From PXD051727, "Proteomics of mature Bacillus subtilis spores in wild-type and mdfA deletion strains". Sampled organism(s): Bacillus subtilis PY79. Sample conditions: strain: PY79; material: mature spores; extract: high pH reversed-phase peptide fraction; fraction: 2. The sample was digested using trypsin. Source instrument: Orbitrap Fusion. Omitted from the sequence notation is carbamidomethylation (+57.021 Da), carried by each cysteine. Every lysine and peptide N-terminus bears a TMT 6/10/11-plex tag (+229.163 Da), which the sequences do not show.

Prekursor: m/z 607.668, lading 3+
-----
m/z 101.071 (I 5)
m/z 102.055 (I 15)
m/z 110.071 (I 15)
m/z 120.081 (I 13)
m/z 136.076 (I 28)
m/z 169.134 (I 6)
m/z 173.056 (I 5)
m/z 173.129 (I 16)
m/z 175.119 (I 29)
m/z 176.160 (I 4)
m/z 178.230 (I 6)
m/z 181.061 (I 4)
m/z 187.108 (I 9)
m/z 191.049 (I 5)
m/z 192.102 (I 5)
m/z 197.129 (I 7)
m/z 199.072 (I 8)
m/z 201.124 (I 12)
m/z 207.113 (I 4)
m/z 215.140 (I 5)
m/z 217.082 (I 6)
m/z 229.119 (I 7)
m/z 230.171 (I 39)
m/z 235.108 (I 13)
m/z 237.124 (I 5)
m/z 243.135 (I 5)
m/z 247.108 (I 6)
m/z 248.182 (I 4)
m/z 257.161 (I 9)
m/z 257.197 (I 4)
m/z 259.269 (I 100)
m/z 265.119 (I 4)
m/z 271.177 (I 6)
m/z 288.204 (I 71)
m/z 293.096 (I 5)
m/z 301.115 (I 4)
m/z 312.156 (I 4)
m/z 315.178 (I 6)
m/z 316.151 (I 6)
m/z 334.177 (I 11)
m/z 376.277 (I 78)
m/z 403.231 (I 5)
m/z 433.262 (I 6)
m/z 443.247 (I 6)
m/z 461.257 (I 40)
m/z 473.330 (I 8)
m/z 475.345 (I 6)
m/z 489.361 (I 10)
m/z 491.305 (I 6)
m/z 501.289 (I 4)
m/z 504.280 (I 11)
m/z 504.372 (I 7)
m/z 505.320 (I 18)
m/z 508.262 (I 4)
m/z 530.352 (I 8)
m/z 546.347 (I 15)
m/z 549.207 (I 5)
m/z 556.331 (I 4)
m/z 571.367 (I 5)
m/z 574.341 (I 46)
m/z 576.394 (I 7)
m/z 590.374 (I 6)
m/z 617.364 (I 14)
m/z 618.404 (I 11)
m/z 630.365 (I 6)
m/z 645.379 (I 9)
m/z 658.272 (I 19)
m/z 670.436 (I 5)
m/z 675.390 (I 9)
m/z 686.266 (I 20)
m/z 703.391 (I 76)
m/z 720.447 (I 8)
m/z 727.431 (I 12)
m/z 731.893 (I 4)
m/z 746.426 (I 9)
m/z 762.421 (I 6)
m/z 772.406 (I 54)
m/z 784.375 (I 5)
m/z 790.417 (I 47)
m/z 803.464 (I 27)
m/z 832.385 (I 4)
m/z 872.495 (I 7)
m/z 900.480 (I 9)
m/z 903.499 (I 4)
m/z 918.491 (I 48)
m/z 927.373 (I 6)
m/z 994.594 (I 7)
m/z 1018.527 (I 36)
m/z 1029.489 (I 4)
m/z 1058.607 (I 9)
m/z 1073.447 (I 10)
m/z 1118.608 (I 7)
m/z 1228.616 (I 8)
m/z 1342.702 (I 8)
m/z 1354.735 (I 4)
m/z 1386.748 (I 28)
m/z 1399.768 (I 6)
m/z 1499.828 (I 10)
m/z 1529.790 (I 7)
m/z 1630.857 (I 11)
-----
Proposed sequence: SGSIESIDVSLTDLR
Assignment confidence: 99%
Could also be: -
PTMs: only the fixed ones
Molecular formula: C74[13C]4H134N19[15N]O29
Explained intensity: 46%
Protein's organism: Bacillus subtilis
Measured neutral mass: 1819.982 Da
Order taken from the database: S1-S3, V9-S10
Annotated peaks: y1 = 175.12; y2 = 288.20; y3 = 403.23; y4 = 504.28; y5 = 617.36; y7 = 803.46; y8 = 918.49; y10 = 1118.61; b3 = 461.26; b4 = 574.34; b5 = 703.39; b6 = 790.42; b7 = 903.50; b8 = 1018.53; y2-NH3 = 271.18; y8-H2O = 900.48; b3-H2O = 443.25; b4-H2O = 556.33; b6-H2O = 772.41; a3 = 433.26; a4 = 546.35; a5 = 675.39; a6 = 762.42; int(SID) = 316.15; Imm-E = 102.06; tag ion = 230.17